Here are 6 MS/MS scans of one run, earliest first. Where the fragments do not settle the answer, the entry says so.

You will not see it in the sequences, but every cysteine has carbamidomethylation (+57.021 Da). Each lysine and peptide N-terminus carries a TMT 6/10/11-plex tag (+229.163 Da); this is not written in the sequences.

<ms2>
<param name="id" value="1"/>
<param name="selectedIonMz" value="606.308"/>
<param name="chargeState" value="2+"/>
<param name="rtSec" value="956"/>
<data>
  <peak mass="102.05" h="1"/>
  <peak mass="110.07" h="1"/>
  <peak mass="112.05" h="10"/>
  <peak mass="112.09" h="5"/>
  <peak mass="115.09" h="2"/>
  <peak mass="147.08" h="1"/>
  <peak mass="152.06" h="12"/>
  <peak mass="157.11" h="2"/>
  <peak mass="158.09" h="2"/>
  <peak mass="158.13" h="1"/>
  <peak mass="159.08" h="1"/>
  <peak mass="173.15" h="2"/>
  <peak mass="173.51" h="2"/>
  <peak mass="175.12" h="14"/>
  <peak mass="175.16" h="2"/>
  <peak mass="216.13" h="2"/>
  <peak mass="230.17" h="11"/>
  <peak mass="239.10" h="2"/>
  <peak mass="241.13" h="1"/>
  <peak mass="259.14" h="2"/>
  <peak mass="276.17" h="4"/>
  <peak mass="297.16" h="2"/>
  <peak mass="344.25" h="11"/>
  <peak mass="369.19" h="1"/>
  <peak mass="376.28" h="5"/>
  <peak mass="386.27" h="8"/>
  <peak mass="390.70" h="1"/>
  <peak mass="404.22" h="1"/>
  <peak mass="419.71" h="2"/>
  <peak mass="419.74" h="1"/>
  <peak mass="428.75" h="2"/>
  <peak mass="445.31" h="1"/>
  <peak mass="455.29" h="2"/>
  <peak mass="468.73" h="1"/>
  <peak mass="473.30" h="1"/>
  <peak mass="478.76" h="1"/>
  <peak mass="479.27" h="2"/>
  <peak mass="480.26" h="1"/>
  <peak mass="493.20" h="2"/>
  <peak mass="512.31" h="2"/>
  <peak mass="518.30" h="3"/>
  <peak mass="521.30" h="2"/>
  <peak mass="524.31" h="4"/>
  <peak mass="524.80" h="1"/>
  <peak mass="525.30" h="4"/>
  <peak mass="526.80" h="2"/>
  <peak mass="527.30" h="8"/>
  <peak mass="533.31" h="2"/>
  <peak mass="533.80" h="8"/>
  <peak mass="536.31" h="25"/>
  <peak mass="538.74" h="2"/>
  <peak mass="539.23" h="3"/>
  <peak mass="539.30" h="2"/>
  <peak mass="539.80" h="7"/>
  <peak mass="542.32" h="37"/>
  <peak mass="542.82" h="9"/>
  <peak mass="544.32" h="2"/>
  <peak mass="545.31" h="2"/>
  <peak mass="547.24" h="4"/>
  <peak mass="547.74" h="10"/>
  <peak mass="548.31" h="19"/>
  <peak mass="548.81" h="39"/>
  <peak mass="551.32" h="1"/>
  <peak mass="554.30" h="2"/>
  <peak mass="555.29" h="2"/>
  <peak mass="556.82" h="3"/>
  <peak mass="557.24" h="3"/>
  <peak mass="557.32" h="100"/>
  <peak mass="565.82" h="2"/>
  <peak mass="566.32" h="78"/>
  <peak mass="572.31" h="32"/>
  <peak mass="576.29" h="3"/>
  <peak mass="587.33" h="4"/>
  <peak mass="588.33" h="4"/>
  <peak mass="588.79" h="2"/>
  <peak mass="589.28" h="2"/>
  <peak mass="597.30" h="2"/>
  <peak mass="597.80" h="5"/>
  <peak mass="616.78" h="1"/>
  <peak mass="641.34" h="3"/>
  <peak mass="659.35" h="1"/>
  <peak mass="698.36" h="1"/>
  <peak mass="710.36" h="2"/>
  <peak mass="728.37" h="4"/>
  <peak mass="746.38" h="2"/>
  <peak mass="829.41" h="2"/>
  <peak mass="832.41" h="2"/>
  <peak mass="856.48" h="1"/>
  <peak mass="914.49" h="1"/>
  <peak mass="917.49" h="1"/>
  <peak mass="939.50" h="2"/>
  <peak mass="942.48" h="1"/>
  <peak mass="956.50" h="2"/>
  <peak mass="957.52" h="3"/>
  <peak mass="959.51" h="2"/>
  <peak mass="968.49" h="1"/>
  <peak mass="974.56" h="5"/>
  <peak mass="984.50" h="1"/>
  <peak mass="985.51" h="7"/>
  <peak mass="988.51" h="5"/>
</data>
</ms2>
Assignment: RSS[Phospho]PAQTR
Estimated probability: 0.95
Chemical formula: C43[13C]4H84N16[15N]O18P
Marked peaks:
- 112.09: immonium R-NH3
- 157.11: y1-H2O
- 158.09: y1-NH3
- 175.12: y1
- 230.17: whole tag
- 259.14: y2-NH3
- 276.17: y2
- 297.16: PAQ internal
- 386.27: b1
- 404.22: y3
- 419.74: b6-H3PO4²⁺
- 445.31: a2
- 455.29: b2-H2O
- 468.73: b6²⁺
- 473.30: b2
- 542.32: b3-H3PO4
- 554.30: y5-H2O
- 555.29: y5-NH3
- 557.32: parent-H3PO4²⁺
- 572.31: y5
- 597.30: parent-H2O²⁺
- 597.80: parent-NH3²⁺
- 641.34: y6-H3PO4
- 728.37: y7-H3PO4

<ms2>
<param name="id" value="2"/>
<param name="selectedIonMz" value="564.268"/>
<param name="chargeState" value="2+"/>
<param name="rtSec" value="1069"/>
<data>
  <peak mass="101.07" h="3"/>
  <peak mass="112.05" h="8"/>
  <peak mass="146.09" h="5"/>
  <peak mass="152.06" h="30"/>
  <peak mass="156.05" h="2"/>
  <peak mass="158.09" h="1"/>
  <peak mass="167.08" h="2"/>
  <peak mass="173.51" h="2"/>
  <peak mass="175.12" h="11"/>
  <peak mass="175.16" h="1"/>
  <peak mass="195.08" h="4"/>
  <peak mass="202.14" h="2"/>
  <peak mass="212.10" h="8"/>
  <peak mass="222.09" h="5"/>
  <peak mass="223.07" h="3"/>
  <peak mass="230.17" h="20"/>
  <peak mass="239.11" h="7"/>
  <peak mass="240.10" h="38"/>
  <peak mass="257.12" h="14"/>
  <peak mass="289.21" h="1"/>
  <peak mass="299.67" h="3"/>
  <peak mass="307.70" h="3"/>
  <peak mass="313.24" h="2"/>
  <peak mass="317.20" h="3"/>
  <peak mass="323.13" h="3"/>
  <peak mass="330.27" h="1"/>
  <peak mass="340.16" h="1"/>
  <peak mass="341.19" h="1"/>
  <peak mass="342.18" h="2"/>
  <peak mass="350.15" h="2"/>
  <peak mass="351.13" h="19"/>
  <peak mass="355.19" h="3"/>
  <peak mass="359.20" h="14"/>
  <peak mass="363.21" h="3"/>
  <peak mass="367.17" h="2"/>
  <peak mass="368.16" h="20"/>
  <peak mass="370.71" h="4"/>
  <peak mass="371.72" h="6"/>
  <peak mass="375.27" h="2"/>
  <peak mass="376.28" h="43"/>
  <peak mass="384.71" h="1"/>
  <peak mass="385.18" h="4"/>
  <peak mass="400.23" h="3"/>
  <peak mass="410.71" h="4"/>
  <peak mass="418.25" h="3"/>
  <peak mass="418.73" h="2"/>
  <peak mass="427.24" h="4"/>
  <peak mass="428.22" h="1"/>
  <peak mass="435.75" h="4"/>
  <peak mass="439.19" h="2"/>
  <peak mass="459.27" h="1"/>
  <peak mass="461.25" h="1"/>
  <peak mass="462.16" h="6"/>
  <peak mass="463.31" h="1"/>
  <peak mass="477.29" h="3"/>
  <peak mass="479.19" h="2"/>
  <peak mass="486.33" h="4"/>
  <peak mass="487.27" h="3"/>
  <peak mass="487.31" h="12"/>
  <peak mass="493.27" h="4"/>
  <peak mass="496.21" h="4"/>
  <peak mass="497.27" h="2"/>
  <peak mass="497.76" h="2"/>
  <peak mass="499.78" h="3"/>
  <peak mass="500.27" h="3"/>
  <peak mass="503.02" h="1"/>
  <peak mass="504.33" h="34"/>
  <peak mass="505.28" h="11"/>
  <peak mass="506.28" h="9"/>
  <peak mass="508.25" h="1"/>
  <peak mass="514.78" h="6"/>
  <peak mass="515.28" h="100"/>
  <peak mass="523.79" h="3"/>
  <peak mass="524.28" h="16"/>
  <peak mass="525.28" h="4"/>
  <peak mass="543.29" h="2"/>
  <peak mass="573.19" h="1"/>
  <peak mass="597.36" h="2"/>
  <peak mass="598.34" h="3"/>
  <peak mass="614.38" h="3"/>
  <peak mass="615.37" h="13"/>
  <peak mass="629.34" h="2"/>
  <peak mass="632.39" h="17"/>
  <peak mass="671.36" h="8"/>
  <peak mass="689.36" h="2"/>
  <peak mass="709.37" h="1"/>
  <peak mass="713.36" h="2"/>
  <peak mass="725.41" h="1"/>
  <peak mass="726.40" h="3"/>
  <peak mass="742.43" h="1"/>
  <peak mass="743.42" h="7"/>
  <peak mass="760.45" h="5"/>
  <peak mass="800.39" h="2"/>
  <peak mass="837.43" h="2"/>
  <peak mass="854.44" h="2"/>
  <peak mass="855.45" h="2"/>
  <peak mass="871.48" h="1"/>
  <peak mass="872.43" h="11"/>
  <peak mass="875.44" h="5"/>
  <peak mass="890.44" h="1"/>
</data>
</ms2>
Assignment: STSPS[Phospho]PSR
Estimated probability: 0.95
Chemical formula: C40[13C]4H76N12[15N]O19P
Marked peaks:
- 158.09: y1-NH3
- 175.12: y1
- 230.17: whole tag
- 289.21: a1
- 317.20: b1
- 341.19: y3-H2O
- 342.18: y3-NH3
- 359.20: y3
- 418.25: b2
- 428.22: y4-H3PO4
- 477.29: a3
- 487.27: b3-H2O
- 505.28: b3
- 515.28: parent-H3PO4²⁺
- 525.28: y5-H3PO4
- 671.36: b5-H3PO4
- 713.36: y7-H3PO4
- 855.45: b7-H3PO4

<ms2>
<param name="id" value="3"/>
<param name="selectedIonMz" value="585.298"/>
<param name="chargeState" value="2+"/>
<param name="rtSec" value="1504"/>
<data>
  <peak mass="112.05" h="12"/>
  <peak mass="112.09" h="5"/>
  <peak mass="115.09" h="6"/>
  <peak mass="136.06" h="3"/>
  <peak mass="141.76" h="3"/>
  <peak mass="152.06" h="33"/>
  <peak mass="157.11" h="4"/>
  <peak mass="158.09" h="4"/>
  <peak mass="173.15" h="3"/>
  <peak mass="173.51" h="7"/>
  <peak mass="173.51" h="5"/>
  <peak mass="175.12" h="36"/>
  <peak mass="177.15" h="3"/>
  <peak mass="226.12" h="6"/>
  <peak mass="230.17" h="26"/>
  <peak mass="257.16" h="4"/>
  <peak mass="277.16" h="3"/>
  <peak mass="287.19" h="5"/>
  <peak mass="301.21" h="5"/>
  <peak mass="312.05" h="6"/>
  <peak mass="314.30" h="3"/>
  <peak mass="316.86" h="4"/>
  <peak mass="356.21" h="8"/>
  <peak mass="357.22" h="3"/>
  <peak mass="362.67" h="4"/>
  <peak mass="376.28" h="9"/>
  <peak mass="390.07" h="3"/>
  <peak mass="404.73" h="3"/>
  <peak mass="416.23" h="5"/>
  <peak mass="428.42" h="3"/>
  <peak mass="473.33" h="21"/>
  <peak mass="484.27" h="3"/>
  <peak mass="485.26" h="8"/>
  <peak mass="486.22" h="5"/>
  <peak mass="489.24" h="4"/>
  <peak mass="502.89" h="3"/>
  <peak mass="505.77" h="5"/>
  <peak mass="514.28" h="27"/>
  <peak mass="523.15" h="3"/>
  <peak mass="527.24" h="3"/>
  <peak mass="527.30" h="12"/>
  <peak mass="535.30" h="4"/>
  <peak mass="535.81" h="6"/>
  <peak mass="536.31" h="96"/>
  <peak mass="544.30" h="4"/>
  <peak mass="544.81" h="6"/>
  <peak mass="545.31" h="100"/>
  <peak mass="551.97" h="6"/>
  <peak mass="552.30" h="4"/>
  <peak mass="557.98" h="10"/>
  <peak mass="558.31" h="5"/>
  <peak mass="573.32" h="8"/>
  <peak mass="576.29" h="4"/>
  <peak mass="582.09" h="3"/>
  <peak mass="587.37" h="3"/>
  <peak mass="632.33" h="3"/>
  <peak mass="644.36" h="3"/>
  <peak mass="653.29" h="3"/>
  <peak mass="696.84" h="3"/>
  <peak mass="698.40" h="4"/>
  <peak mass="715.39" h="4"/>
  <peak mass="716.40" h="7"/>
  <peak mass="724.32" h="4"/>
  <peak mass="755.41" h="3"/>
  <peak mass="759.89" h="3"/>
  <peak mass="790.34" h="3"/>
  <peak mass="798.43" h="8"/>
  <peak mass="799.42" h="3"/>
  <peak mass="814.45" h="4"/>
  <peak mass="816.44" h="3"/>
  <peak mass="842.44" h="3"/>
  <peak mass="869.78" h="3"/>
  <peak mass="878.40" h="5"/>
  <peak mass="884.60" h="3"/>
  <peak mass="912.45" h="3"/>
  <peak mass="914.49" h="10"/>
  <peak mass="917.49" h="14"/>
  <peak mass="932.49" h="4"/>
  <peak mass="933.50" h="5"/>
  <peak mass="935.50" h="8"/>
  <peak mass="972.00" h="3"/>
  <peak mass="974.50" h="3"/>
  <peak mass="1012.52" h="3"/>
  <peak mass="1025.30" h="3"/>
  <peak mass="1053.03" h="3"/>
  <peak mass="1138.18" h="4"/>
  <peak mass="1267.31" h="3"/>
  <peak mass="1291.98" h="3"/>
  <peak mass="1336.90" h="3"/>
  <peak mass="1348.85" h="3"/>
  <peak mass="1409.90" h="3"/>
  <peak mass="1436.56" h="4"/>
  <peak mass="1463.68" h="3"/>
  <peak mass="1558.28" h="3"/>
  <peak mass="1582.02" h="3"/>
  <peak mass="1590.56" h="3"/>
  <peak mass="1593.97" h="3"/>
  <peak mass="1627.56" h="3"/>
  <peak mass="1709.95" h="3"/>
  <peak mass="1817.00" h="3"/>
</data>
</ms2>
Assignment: GS[Phospho]GAAAATVR
Estimated probability: 0.95
Alternative assignments: GSGAAAAT[Phospho]VR 0.05
Chemical formula: C42[13C]4H82N14[15N]O18P
Marked peaks for the first candidate:
- 112.09: immonium R-NH3
- 157.11: y1-H2O
- 158.09: y1-NH3
- 175.12: y1
- 230.17: whole tag
- 257.16: y2-NH3
- 287.19: b1
- 356.21: b2-H3PO4
- 357.22: y3-H2O
- 484.27: b4-H3PO4
- 536.31: parent-H3PO4²⁺
- 576.29: parent-H2O²⁺
- 653.29: b5
- 698.40: y8-H2O
- 716.40: y8
- 724.32: b6
- 798.43: b8-H3PO4
- 878.40: b8-H2O

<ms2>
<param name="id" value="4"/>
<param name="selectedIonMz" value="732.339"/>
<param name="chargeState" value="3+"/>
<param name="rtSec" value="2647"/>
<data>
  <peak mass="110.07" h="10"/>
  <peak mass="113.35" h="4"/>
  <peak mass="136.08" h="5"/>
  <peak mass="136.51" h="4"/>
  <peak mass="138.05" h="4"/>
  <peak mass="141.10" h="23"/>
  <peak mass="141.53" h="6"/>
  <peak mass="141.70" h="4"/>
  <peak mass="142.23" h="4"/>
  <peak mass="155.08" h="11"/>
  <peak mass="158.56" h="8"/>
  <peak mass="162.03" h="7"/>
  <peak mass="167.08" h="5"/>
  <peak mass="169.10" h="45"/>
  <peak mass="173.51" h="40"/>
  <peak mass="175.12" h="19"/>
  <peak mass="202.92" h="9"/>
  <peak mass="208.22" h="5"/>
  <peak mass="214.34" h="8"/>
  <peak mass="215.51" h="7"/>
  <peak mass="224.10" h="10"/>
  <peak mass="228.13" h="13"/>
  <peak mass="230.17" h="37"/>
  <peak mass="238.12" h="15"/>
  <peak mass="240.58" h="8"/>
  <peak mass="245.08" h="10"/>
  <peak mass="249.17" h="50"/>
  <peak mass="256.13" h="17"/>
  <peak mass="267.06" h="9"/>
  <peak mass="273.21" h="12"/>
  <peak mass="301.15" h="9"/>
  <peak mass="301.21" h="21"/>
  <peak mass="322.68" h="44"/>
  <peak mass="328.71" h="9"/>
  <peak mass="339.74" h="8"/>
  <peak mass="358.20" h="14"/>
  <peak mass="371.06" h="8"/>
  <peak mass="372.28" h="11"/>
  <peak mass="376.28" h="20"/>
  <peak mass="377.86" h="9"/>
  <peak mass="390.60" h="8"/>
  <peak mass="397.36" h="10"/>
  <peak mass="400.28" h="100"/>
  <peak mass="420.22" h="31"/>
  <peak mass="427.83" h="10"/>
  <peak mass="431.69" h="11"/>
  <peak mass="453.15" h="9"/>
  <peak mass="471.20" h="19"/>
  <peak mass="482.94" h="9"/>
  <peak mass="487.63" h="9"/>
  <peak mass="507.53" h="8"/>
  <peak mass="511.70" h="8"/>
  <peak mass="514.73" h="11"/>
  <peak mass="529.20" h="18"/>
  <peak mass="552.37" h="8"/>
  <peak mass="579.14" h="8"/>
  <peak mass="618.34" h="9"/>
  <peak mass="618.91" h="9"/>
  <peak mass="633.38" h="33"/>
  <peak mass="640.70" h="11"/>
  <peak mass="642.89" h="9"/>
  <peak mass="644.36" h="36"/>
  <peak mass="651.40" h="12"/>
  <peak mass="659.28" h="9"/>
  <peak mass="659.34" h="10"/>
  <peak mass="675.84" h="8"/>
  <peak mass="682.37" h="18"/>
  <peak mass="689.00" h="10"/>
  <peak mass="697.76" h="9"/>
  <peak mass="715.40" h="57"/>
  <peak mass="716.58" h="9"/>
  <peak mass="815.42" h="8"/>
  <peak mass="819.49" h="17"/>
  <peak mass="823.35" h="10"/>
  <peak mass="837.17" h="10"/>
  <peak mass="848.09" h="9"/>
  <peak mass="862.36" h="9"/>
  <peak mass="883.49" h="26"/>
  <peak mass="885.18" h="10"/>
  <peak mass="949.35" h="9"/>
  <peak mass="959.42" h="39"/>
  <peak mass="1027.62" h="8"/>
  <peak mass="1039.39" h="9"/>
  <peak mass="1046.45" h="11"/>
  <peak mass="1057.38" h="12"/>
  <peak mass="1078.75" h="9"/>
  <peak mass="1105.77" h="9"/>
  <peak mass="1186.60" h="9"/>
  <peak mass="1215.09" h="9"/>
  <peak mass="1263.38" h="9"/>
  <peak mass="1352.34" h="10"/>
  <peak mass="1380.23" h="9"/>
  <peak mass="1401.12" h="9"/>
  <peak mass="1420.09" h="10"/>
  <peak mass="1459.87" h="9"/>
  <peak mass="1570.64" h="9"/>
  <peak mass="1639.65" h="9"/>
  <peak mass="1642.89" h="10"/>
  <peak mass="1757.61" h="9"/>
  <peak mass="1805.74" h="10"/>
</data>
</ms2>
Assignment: AVPM[Oxidation]APAPASPGSS[Phospho]NDSSAR
Estimated probability: 0.55
Alternative assignments: AVPM[Oxidation]APAPASPGS[Phospho]SNDSSAR 0.40
Marked peaks for the first candidate:
- 175.12: y1
- 230.17: whole tag
- 238.12: PAS-H2O internal
- 256.13: PAS internal
- 273.21: a1
- 301.21: b1
- 372.28: a2
- 400.28: b2
- 420.22: y4
- 431.69: y9-H3PO4²⁺
- 529.20: y10²⁺
- 644.36: b4
- 651.40: b5-CH4SO
- 715.40: b5
- 819.49: b7-CH4SO
- 862.36: y9-H3PO4
- 883.49: b7
- 959.42: y10-H3PO4
- 1039.39: y10-H2O
- 1046.45: y11-H3PO4

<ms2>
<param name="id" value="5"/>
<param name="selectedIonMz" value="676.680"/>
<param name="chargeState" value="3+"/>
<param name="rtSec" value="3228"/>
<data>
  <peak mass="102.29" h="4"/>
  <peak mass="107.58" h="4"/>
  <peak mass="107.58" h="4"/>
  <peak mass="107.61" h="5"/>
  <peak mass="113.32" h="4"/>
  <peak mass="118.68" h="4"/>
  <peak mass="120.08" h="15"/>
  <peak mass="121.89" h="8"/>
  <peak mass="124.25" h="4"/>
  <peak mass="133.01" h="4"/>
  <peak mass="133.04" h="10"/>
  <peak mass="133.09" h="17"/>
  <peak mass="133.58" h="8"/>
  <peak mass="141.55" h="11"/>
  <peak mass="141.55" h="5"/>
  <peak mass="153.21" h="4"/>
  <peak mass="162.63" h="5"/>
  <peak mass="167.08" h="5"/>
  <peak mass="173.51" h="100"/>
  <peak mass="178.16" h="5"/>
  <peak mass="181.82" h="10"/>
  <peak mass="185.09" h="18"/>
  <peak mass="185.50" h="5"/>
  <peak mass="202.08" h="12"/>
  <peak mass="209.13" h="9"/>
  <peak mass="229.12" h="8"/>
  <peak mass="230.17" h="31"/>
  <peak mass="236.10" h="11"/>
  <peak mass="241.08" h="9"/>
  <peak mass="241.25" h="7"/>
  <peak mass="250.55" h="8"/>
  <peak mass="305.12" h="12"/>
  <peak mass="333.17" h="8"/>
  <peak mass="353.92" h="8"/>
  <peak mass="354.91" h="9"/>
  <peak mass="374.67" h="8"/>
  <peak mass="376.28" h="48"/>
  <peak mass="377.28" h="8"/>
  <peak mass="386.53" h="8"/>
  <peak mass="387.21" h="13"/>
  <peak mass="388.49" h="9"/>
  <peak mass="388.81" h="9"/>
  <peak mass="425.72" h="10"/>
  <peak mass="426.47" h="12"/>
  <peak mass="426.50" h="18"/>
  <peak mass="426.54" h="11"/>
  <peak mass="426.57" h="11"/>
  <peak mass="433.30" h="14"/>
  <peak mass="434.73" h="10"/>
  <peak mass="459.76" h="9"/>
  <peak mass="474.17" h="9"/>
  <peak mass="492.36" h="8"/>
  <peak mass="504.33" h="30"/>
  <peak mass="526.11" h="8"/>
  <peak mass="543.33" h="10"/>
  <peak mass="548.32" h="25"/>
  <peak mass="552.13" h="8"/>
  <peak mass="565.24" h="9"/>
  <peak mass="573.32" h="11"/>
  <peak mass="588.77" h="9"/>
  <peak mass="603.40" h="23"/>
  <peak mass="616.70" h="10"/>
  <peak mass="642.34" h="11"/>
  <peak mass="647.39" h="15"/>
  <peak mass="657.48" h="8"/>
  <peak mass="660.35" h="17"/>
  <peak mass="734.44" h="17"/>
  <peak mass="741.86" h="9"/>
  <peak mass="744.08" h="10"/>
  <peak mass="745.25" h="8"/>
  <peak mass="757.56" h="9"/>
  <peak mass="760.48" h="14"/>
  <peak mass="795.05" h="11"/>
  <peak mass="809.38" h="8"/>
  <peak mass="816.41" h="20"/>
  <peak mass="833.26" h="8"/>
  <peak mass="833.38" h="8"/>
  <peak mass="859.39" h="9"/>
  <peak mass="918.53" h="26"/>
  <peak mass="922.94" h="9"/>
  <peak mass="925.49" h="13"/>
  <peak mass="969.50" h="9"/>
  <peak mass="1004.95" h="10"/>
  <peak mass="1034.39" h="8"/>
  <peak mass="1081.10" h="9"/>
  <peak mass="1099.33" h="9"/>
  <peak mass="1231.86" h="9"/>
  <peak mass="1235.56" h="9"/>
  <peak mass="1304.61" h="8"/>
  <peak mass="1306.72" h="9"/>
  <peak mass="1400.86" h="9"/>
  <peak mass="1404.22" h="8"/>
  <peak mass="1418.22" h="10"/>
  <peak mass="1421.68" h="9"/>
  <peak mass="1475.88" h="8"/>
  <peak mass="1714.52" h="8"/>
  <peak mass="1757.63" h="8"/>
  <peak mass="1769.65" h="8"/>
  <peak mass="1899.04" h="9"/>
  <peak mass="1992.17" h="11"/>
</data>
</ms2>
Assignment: SAQGSSS[Phospho]PVPSMVQK
Estimated probability: 0.80
Alternative assignments: SAQGSS[Phospho]SPVPSMVQK 0.15
Marked peaks for the first candidate:
- 230.17: whole tag
- 376.28: y1
- 459.76: y6²⁺
- 504.33: y2
- 573.32: b4
- 603.40: y3
- 642.34: b5-H2O
- 660.35: b5
- 734.44: y4
- 816.41: b7-H3PO4
- 918.53: y6

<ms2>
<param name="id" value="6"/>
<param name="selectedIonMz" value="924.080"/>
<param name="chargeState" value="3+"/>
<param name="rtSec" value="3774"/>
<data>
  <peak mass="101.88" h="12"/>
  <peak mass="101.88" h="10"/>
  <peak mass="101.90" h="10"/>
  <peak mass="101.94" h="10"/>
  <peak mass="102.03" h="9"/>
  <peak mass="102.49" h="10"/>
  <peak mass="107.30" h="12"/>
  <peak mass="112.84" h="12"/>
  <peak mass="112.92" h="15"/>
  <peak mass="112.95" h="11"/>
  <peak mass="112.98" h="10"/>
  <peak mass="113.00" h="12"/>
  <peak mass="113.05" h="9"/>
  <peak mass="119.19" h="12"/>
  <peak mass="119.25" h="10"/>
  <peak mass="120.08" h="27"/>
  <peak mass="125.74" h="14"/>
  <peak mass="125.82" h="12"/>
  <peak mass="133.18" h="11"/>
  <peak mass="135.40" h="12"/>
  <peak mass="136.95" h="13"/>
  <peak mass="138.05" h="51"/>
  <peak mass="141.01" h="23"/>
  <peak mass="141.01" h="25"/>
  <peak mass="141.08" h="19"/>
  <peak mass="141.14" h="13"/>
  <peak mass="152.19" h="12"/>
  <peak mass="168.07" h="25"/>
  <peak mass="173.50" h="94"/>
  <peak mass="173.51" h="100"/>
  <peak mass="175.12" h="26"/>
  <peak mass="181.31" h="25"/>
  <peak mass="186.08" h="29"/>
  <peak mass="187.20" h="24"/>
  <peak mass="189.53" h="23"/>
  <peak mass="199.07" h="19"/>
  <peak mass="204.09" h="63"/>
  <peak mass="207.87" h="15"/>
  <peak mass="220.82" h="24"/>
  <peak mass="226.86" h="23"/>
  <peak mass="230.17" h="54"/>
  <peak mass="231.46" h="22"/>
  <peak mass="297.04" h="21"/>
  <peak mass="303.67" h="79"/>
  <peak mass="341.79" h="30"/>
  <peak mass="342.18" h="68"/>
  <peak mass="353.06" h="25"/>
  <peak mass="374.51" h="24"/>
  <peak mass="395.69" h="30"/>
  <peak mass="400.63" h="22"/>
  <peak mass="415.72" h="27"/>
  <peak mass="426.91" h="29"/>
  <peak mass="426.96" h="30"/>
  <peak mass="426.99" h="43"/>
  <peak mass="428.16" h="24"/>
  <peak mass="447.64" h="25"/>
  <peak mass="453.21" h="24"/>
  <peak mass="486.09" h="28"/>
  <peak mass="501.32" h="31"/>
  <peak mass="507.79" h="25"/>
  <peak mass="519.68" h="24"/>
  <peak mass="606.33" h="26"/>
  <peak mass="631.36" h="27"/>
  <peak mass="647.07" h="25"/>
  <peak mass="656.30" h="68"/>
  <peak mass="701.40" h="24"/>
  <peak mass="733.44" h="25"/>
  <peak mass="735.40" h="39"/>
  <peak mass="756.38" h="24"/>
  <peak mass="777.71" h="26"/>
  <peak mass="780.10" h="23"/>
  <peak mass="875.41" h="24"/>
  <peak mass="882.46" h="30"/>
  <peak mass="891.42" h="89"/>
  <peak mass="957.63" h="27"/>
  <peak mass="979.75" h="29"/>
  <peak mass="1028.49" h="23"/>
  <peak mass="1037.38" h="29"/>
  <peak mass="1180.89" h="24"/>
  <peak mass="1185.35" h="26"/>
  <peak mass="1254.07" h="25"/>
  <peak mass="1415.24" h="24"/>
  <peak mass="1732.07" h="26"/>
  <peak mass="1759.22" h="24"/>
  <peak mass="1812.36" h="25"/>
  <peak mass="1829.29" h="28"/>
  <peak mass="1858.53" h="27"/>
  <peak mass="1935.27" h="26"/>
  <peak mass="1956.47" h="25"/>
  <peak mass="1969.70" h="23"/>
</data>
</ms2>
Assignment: SALEAESESLDSFTADS[Phospho]DSTSRR
Estimated probability: 0.80
Marked peaks:
- 120.08: immonium F
- 175.12: y1
- 230.17: whole tag
- 303.67: y5²⁺
- 395.69: y7-H3PO4²⁺
- 453.21: y8-H3PO4²⁺
- 501.32: b3
- 606.33: y5
- 656.30: y12-H3PO4²⁺
- 701.40: b5
- 891.42: parent-H3PO4³⁺

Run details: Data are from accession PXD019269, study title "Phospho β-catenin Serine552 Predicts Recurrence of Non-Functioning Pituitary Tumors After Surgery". Taxonomy: Homo sapiens. Recorded for this sample: material: pituitary tumour tissue; clinical group: non-functioning pituitary tumour; extract: TiO2 phosphopeptide enrichment; tmt channels: non-invasive/non-recurrent (126), invasive (127, 129), recurrent (130); fraction: bRPLC fraction 3. Digestion protease: trypsin. Spectra were recorded on LTQ Orbitrap using HCD fragmentation.